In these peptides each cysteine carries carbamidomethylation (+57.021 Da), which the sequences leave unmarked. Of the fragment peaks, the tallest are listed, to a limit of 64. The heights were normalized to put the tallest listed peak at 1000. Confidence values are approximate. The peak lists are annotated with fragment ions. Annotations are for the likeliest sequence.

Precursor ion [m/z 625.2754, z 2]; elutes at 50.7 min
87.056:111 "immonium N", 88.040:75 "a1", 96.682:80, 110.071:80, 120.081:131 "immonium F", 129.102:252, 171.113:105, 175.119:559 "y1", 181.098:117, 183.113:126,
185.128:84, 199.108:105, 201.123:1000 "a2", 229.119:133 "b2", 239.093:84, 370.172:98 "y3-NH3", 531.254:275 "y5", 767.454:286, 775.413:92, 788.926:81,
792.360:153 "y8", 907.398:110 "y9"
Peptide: DLNDGGFGSPDR 0.90
PTMs: none; Elemental formula: C51H76N16O21; Residues whose order the peaks leave open: D1-L2, G5-F7, G8-D11

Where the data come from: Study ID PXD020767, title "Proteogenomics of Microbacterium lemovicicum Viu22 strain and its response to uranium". The biological source of the sample is Microbacterium sp. LEw-1055. Sample conditions: strain: Viu22. Proteins were subjected to digestion with trypsin. Spectra from Q Exactive HF.